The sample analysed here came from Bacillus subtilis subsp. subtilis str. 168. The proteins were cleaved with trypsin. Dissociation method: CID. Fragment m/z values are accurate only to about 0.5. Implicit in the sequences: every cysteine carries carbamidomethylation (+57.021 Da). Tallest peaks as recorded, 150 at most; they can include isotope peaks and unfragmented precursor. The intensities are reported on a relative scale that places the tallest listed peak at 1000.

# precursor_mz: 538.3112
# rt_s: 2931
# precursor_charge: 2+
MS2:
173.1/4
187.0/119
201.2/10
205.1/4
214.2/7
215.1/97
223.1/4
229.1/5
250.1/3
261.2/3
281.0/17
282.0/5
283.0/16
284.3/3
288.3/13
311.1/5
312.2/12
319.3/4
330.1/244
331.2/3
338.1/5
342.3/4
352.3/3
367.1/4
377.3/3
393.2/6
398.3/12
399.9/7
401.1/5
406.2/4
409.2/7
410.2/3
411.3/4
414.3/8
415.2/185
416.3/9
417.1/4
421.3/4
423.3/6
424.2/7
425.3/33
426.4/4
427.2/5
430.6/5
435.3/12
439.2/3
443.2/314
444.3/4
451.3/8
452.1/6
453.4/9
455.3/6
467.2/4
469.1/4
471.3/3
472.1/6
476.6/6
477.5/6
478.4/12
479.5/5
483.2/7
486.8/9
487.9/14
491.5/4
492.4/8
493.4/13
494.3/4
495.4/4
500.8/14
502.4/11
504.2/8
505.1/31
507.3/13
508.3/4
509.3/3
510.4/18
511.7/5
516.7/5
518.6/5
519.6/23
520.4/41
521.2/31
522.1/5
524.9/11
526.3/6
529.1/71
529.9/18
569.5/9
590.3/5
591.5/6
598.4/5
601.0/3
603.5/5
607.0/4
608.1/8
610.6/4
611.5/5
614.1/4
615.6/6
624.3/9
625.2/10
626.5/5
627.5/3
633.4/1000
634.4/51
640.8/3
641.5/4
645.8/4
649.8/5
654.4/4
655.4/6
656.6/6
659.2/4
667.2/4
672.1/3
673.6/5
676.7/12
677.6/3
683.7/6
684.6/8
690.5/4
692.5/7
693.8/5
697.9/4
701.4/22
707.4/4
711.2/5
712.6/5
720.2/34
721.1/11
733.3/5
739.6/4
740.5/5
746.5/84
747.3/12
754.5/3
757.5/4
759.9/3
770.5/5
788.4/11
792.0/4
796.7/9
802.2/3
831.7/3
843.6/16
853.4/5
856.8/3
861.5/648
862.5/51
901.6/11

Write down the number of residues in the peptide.
9 amino acid residues.

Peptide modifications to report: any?
Modifications to report: none.

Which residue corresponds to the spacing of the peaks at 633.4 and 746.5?
The separation is 113.1, consistent with leucine or isoleucine (L/I) at residue mass 113.1.

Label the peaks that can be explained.
y5+ 633.4
y6+ 746.5
y7+ 861.5
b2+ 215.1
b3+ 330.1
b4+ 443.2
b4-H2O+ 425.3
a2+ 187.0
a4+ 415.2
b4-H2O+ isotope 426.4
b4+ isotope 444.3
y5+ isotope 634.4
y6+ isotope 747.3
y7+ isotope 862.5

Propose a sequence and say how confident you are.
TLDIPTFLR
Assignment confidence: 99%

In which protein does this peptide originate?
Cell division protein FtsZ (ftsZ, P17865), residues 368 to 376.

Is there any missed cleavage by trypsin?
None present.

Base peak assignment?
mz=633.4; ion=y5+; description=the last 5 residues (PTFLR), charge 1+

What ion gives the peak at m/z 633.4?
The peak at m/z 633.4 belongs to y5+, i.e. the last 5 residues (PTFLR), charge 1+.